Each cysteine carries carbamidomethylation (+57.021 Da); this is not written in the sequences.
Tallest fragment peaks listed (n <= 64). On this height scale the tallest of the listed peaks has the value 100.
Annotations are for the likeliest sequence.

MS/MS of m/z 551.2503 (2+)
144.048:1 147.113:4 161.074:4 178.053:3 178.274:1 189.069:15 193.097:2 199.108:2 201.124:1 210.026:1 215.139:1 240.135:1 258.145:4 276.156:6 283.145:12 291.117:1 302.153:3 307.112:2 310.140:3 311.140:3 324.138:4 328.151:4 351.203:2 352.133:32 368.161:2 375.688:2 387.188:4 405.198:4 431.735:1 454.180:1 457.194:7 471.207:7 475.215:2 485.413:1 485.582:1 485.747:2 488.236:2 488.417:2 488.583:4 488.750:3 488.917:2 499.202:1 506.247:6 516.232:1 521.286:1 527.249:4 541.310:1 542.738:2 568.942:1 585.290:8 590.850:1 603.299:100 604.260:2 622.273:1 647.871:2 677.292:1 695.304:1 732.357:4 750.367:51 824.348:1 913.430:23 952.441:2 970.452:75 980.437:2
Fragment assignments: 147.11: y1, 161.07: a2, 189.07: b2, 199.11: PT internal, 258.15: y2-H2O, 276.16: y2, 283.15: YF-CO internal, 302.15: y5^2, 310.14: PTE-H2O internal, 311.14: YF internal, 324.14: a3, 328.15: PTE internal, 352.13: b3, 368.16: GYF internal, 375.69: y6^2, 387.19: y3-H2O, 405.20: y3, 457.19: PTEE internal, 471.21: a4, 488.24: y4-H2O, 499.20: b4, 506.25: y4, 542.74: p-NH3^2, 585.29: y5-H2O, 603.30: y5, 732.36: y6-H2O, 750.37: y6, 913.43: y7, 952.44: y8-H2O, 970.45: y8
Hits:
1. MGYFPTEEK (confidence 99%)
Molecular formula: C50H72N10O16S | Theoretical neutral mass: 1100.4848 Da | Intensity explained: 87% | Order not fixed by the main ion series: none

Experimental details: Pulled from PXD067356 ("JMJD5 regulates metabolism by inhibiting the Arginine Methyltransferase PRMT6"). Organisms in this study: Homo sapiens and Mus musculus. Sample conditions: genotype: JMJD5 wild type. Protein cleavage by trypsin. Instrument: Orbitrap Fusion Lumos (fragmentation by HCD).